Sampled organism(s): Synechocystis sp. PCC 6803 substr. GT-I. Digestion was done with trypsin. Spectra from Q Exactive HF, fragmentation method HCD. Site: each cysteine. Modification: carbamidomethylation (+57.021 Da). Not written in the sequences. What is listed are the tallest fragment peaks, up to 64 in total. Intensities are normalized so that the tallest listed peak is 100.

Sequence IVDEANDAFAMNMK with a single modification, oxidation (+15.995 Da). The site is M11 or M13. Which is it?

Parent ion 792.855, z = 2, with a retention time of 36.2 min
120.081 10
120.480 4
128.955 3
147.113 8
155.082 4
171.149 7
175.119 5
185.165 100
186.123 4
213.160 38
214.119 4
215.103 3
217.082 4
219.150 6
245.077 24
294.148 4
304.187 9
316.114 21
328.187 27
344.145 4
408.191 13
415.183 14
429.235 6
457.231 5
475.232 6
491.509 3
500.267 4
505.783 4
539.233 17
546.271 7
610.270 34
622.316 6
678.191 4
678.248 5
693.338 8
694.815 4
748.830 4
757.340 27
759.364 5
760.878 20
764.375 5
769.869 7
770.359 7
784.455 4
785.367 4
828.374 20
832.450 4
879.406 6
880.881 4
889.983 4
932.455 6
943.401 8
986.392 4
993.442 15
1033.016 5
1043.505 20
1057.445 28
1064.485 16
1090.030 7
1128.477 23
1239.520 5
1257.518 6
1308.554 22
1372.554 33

M13 bears the modification, and the peptide is IVDEANDAFAMNM[Oxidation]K. The modification must be on M13, not on M11, to fit y_2 at 294.148 and y_3 at 408.191.

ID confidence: firm
Fragment matches: 147.113 = y_1, 294.148 = y_2, 408.191 = y_3, 539.233 = y_4, 610.270 = y_5, 943.401 = y_8, 1057.445 = y_9, 1128.477 = y_10, 1257.518 = y_11, 1372.554 = y_12, 213.160 = b_2, 328.187 = b_3, 457.231 = b_4, 757.340 = b_7, 828.374 = b_8, 475.232 = y_4-CH4SO, 546.271 = y_5-CH4SO, 693.338 = y_6-CH4SO, 764.375 = y_7-CH4SO, 879.406 = y_8-CH4SO, 993.442 = y_9-CH4SO, 1064.485 = y_10-CH4SO, 1239.520 = y_11-H2O, 1308.554 = y_12-CH4SO, 185.165 = a_2, 429.235 = a_4, 215.103 = VD internal, 217.082 = DE-CO internal, 245.077 = DE internal, 316.114 = DEA internal, 344.145 = VDE internal, 415.183 = VDEA internal, 120.081 = imm. F